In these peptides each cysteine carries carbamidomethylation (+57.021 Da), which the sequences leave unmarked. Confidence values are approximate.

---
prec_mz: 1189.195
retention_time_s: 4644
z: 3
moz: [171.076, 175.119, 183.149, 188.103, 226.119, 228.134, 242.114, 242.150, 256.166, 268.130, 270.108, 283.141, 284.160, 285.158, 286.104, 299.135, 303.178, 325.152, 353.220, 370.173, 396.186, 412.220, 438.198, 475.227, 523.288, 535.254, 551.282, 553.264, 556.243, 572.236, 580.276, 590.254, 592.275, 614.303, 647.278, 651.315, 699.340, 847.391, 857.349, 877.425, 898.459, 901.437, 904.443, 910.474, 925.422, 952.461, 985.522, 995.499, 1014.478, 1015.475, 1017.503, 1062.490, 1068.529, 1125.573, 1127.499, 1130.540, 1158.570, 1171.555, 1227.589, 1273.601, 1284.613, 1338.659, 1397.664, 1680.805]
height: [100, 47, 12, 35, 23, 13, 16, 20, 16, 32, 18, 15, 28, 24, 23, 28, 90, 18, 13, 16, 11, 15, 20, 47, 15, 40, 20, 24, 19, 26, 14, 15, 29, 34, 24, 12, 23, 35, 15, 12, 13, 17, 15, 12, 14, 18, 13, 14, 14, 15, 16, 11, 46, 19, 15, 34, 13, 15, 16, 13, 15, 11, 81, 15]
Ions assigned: 175.119 [y1] | 242.114 [internal-P[Oxidation]GA] | 268.130 [internal-P[Oxidation]GP] | 270.108 [internal-PGD] | 284.160 [internal-P[Oxidation]GL] | 286.104 [b3] | 303.178 [y2] | 325.152 [internal-GPP[Oxidation]G] | 370.173 [internal-P[Oxidation]GAQ] | 438.198 [internal-P[Oxidation]GPP[Oxidation]G] | 475.227 [y4] | 551.282 [internal-P[Oxidation]GLP[Oxidation]GP] | 553.264 [internal-PGDP[Oxidation]GL] | 572.236 [y5-H2O] | 590.254 [y5] | 614.303 [y12²⁺] | 647.278 [y6] | 699.340 [y14²⁺] | 847.391 [y8] | 1017.503 [y10] | 1130.540 [y11] | 1227.589 [y12] | 1284.613 [y13] | 1397.664 [y14] | 1680.805 [y17]
First choice: GDP[Oxidation]GFP[Oxidation]GAQGEP[Oxidation]GSQGEPGDP[Oxidation]GLP[Oxidation]GPP[Oxidation]GLSIGDGDQR [less likely, 10%] or GDP[Oxidation]GFP[Oxidation]GAQGEPGSQGEP[Oxidation]GDP[Oxidation]GLP[Oxidation]GPP[Oxidation]GLSIGDGDQR [less likely, 10%] or GDP[Oxidation]GFPGAQGEP[Oxidation]GSQGEP[Oxidation]GDP[Oxidation]GLP[Oxidation]GPP[Oxidation]GLSIGDGDQR [less likely, 10%] or GDPGFP[Oxidation]GAQGEP[Oxidation]GSQGEP[Oxidation]GDP[Oxidation]GLP[Oxidation]GPP[Oxidation]GLSIGDGDQR [less likely, 5%]
The doubt is over which residue is modified.
Neutral mass: 3564.563 Da

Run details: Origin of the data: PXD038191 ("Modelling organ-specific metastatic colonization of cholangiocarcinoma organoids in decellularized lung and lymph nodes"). The material is from Homo sapiens. Decellularized scaffolds homogenized, reduced, alkylated, PNGase F and trypsin digested, C18 stage-tip desalted; nanoLC 90 min gradient, Orbitrap Fusion Lumos, HCD data-dependent acquisition, label-free. The proteins were cleaved with trypsin. Instrument: Orbitrap Fusion Lumos (fragmentation by HCD).